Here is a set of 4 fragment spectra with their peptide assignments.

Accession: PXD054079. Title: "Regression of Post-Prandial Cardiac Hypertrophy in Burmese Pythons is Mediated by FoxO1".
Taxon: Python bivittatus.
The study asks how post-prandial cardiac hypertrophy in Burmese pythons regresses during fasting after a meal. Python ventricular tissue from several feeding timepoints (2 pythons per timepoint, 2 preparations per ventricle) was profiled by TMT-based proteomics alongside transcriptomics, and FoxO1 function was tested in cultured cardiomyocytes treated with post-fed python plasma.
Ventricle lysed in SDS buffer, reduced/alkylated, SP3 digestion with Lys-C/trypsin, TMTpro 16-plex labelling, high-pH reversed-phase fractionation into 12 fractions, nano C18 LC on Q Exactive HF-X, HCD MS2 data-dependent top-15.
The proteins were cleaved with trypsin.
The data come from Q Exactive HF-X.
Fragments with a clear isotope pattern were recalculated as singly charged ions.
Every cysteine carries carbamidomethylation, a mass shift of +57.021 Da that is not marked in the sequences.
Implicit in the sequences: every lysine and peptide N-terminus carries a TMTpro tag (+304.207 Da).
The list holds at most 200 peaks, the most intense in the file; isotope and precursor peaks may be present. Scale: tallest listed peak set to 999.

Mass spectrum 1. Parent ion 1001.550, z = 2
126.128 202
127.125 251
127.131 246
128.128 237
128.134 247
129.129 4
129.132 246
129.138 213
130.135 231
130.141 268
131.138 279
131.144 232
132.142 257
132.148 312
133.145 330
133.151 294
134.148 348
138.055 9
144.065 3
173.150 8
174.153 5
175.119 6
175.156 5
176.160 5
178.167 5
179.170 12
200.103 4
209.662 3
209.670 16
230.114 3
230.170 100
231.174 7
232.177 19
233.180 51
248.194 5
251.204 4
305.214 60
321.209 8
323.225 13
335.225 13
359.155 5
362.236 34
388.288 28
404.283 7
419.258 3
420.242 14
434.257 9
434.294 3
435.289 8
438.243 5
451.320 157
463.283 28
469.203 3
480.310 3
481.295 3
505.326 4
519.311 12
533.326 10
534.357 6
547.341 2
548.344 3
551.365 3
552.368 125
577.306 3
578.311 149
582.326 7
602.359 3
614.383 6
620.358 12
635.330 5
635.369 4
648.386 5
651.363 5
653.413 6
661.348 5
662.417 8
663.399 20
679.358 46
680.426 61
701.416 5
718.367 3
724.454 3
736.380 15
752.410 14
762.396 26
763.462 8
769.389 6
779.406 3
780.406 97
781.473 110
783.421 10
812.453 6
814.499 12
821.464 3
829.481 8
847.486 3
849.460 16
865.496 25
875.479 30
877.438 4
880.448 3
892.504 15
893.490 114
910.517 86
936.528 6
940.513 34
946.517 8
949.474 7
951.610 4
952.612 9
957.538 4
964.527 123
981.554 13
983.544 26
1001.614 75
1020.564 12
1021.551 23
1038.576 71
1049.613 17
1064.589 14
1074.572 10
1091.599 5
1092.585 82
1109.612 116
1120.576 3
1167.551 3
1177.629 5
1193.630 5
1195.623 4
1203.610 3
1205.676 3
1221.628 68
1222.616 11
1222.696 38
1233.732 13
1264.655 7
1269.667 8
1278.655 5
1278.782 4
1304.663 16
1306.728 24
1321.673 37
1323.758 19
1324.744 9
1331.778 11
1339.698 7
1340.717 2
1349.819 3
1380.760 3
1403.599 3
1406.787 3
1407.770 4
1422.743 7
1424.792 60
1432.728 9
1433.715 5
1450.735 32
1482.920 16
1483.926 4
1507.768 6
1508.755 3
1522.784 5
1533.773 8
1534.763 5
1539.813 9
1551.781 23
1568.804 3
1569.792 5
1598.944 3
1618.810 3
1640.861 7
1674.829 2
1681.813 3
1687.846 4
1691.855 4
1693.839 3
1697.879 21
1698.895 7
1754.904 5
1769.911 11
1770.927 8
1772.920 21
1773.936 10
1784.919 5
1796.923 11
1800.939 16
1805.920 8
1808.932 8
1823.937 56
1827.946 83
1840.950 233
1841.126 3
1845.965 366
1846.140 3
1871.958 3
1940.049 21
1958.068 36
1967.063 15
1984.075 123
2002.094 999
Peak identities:
y1: 451.320
y2: 552.368
y3: 680.426
y4: 781.473
y5: 910.517
y6: 1038.576
y7: 1109.612
y8: 1222.696
y10: 1424.792
y11: 1539.813
y12: 1640.861
b1: 362.236
b2: 463.283
b3: 578.311
b4: 679.358
b5: 780.406
b6: 893.490
b7: 964.527
b8: 1092.585
b9: 1221.628
b11: 1450.735
b12: 1551.781
y1-NH3: 434.294
y2-H2O: 534.357
y3-H2O: 662.417
y3-NH3: 663.399
y4-H2O: 763.462
y5-H2O: 892.504
y6-H2O: 1020.564
y6-NH3: 1021.551
y7-H2O: 1091.599
y8-NH3: 1205.676
y9-NH3: 1306.728
y10-H2O: 1406.787
y10-NH3: 1407.770
y11-NH3: 1522.784
b4-H2O: 661.348
b5-H2O: 762.396
b6-H2O: 875.479
b7-H2O: 946.517
b8-H2O: 1074.572
b9-H2O: 1203.610
b10-H2O: 1304.663
b11-H2O: 1432.728
b12-H2O: 1533.773
a2: 435.289
a4: 651.363
a5: 752.410
a6: 865.496
a7: 936.528
a8: 1064.589
a9: 1193.630
a11: 1422.743
prec: 2002.094
int. AQ: 200.103
int. TQ: 230.114
int. QET: 359.155
intact tag: 305.214
tag reporter: 126.128
tag reporter: 127.125
tag reporter: 127.131
tag reporter: 128.128
tag reporter: 128.134
tag reporter: 129.129
tag reporter: 129.132
tag reporter: 129.138
tag reporter: 130.135
tag reporter: 130.141
tag reporter: 131.138
tag reporter: 131.144
tag reporter: 132.142
tag reporter: 132.148
tag reporter: 133.145
tag reporter: 133.151
tag reporter: 134.148
b12-H2O M+1: 1534.763
What it could be:
1. GTDTTLAQETQTK, confident, 99%

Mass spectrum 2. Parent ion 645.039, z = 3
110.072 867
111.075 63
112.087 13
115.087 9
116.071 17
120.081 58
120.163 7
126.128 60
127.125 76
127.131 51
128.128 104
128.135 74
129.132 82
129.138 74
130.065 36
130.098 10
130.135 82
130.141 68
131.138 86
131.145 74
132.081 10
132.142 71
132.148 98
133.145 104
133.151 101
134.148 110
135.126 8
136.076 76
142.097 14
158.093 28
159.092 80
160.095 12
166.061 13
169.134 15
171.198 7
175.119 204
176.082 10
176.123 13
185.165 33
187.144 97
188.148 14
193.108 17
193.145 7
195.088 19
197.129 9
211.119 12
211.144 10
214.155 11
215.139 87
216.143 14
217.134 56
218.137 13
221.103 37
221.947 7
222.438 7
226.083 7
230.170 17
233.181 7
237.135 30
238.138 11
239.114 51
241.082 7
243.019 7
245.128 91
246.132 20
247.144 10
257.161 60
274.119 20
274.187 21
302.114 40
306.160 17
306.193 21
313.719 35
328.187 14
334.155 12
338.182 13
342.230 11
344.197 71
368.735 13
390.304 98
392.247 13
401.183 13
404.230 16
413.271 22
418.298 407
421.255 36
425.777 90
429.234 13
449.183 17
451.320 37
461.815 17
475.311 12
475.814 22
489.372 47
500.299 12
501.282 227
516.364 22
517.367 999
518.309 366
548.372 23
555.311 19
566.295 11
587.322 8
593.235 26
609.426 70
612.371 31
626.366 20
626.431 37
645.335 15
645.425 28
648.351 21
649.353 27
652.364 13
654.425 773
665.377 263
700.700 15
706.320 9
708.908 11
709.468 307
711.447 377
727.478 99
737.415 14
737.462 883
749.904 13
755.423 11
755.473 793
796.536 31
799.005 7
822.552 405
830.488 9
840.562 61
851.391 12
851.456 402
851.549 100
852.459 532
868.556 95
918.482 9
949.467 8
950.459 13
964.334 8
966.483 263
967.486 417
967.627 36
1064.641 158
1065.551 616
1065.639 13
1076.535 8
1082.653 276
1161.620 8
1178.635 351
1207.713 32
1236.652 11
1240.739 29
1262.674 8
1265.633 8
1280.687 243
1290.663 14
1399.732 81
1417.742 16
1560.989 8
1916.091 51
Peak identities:
y1: 175.119
y2: 274.187
y3: 421.255
y4: 518.309
y5: 665.377
y6: 851.456
y7: 966.483
y8: 1065.551
y9: 1178.635
b1: 418.298
b2: 517.367
b3: 654.425
b4: 755.473
b5: 868.556
b6: 967.627
b7: 1082.653
y1-NH3: 158.093
y2-NH3: 257.161
y3-NH3: 404.230
y4-H2O: 500.299
y4-NH3: 501.282
y5-NH3: 648.351
b4-H2O: 737.462
b5-H2O(2+): 425.777
b6-H2O(2+): 475.311
b7-H2O: 1064.641
a1: 390.304
a2: 489.372
a3: 626.431
a4: 727.478
a5: 840.562
int. TL-CO: 187.144
int. TL-H2O: 197.129
int. HT-CO: 211.119
int. TL: 215.139
int. FP-CO: 217.134
int. HT-H2O: 221.103
int. VH: 237.135
int. HT: 239.114
int. FP: 245.128
int. FV: 247.144
int. DW-CO: 274.119
int. DW: 302.114
int. WF-CO: 306.160
int. LVD: 328.187
int. WF: 334.155
int. VHT: 338.182
int. PFV: 344.197
int. VDW: 401.183
int. TLVD: 429.234
int. DWF: 449.183
immonium H: 110.072
immonium R-NH3: 112.087
immonium F: 120.081
immonium W: 159.092
tag reporter: 126.128
tag reporter: 127.125
tag reporter: 127.131
tag reporter: 128.128
tag reporter: 128.135
tag reporter: 129.132
tag reporter: 129.138
tag reporter: 130.135
tag reporter: 130.141
tag reporter: 131.138
tag reporter: 131.145
tag reporter: 132.142
tag reporter: 132.148
tag reporter: 133.145
tag reporter: 133.151
tag reporter: 134.148
immonium H M+1: 111.075
immonium W M+1: 160.095
y1 M+1: 176.123
int. TL-CO M+1: 188.148
int. TL M+1: 216.143
int. FP-CO M+1: 218.137
int. VH M+1: 238.138
int. FP M+1: 246.132
b7-H2O M+1: 1065.639
What it could be:
1. IVHTLVDWFPFVR, confident, 99%

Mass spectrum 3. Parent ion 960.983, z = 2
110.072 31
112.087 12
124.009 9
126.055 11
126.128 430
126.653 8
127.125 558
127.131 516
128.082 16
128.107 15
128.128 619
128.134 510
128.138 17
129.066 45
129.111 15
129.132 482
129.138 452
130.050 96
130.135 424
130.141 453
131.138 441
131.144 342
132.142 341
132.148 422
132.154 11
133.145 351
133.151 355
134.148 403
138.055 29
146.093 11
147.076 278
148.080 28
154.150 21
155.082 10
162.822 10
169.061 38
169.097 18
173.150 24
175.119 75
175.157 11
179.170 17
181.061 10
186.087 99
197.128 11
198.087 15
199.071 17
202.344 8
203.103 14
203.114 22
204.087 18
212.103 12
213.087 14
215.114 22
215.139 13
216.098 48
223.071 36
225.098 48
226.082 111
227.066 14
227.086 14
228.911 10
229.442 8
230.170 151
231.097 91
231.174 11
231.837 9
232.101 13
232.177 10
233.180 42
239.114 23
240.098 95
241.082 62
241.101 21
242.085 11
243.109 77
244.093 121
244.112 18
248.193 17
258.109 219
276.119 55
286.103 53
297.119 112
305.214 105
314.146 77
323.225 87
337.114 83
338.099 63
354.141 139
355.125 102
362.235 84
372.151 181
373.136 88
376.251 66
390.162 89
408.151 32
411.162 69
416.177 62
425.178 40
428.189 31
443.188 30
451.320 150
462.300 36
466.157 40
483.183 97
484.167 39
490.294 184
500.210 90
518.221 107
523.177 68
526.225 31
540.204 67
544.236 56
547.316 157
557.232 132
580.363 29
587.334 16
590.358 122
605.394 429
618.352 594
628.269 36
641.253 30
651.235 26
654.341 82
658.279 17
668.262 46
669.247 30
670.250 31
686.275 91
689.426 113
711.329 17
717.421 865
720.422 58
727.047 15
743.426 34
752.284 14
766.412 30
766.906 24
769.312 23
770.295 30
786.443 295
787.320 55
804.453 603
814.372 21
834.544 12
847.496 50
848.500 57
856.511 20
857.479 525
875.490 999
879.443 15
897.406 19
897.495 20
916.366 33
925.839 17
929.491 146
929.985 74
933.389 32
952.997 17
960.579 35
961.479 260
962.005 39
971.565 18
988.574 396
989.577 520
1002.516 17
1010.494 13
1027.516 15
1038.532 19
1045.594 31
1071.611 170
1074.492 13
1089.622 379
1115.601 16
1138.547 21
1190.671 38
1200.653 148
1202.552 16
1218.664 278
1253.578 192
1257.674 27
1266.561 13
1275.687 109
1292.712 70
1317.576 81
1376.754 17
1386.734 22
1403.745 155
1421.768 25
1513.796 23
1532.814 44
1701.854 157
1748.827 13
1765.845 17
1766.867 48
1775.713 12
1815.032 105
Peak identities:
y1: 147.076
y2: 276.119
y3: 390.162
y4: 518.221
y8: 933.389
b1: 362.235
b2: 490.294
b3: 547.316
b4: 618.352
b5: 717.421
b6: 804.453
b7: 875.490
b8: 988.574
b9: 1089.622
b10: 1218.664
b11: 1275.687
b12: 1403.745
y1-H2O: 129.066
y2-H2O: 258.109
y3-H2O: 372.151
y3-NH3: 373.136
y4-H2O: 500.210
y5-H2O: 628.269
y6-NH3: 686.275
y8-NH3: 916.366
b6-H2O: 786.443
b7-H2O: 857.479
b9-H2O: 1071.611
b10-H2O: 1200.653
b11-H2O: 1257.674
b13-H2O: 1513.796
a2: 462.300
a4: 590.358
a5: 689.426
a7: 847.496
a8: 960.579
a10: 1190.671
int. QG: 186.087
int. IT-H2O: 197.128
int. TE-CO: 203.103
int. TE-H2O: 213.087
int. QN-CO: 215.114
int. IT: 215.139
int. NE-CO: 216.098
int. NE-H2O: 226.082
int. TE: 231.097
int. QN: 243.109
int. NE: 244.093
int. GQQ: 314.146
int. TEGQ: 416.177
int. GQQN: 428.189
int. EGQQ: 443.188
intact tag: 305.214
tag reporter: 126.128
tag reporter: 127.125
tag reporter: 127.131
tag reporter: 128.128
tag reporter: 128.134
tag reporter: 128.138
tag reporter: 129.132
tag reporter: 129.138
tag reporter: 130.135
tag reporter: 130.141
tag reporter: 131.138
tag reporter: 131.144
tag reporter: 132.142
tag reporter: 132.148
tag reporter: 132.154
tag reporter: 133.145
tag reporter: 133.151
tag reporter: 134.148
y1 M+1: 148.080
int. NE-H2O M+1: 227.086
int. TE M+1: 232.101
int. QN M+1: 244.112
What it could be:
1. GQGAVSAITEGQQNEQ, confident, 99%

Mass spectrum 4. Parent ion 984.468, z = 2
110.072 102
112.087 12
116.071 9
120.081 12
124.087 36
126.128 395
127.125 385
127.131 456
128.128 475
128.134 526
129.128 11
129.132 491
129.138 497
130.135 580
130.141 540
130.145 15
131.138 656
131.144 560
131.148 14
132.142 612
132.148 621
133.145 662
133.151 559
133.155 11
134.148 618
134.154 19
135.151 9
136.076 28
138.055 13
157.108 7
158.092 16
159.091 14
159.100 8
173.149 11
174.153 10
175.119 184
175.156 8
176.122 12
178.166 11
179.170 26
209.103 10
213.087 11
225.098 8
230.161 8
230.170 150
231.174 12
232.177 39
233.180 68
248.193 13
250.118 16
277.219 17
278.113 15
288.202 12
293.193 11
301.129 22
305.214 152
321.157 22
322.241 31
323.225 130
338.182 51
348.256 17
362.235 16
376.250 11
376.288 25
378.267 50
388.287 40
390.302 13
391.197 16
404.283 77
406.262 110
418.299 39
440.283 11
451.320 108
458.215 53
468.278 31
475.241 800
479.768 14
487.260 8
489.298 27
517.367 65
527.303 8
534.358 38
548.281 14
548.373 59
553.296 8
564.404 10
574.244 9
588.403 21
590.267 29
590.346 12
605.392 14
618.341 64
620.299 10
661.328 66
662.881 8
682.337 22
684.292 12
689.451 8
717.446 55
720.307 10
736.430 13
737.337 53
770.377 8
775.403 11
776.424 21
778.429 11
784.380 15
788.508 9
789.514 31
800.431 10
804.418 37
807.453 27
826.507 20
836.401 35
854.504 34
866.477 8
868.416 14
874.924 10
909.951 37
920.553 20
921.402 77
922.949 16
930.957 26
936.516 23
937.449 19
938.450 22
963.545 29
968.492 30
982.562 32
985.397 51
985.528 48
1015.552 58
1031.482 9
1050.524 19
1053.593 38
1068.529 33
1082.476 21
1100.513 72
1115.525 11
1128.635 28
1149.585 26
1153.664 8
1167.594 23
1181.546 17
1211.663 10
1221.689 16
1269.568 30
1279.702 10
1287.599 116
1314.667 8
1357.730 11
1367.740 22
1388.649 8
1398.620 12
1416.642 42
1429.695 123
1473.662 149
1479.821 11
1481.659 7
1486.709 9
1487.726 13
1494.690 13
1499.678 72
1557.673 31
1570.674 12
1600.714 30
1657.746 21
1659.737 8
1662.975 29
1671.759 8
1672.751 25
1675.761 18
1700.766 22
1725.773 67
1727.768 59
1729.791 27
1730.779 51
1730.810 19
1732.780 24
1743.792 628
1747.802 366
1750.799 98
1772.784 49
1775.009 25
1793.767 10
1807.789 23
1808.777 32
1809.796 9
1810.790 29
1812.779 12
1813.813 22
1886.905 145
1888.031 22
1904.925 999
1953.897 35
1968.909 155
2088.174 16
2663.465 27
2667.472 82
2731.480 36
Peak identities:
y1: 175.119
y2: 338.182
y3: 475.241
y4: 590.267
y5: 737.337
y6: 836.401
y7: 937.449
y8: 1100.513
b1: 406.262
b2: 553.296
b3: 682.337
b4: 868.416
b5: 1031.482
y1-H2O: 157.108
y1-NH3: 158.092
y2-NH3: 321.157
y3-NH3: 458.215
y5-NH3: 720.307
y9-NH3: 1269.568
y10-NH3: 1398.620
b2-CH4SO: 489.298
b3-CH4SO: 618.341
b4-CH4SO: 804.418
b6-CH4SO: 1068.529
b7-CH4SO: 1167.594
b8-CH4SO: 1314.667
b9-CH4SO: 1429.695
a1: 378.267
immonium H: 110.072
immonium R-NH3: 112.087
immonium F: 120.081
immonium Y: 136.076
immonium W: 159.091
intact tag: 305.214
tag reporter: 126.128
tag reporter: 127.125
tag reporter: 127.131
tag reporter: 128.128
tag reporter: 128.134
tag reporter: 129.128
tag reporter: 129.132
tag reporter: 129.138
tag reporter: 130.135
tag reporter: 130.141
tag reporter: 130.145
tag reporter: 131.138
tag reporter: 131.144
tag reporter: 131.148
tag reporter: 132.142
tag reporter: 132.148
tag reporter: 133.145
tag reporter: 133.151
tag reporter: 133.155
tag reporter: 134.148
tag reporter: 134.154
tag reporter: 135.151
y1 M+1: 176.122
y7 M+1: 938.450
What it could be:
1. TM[Oxidation]EWYTVFDHYR, confident, 99%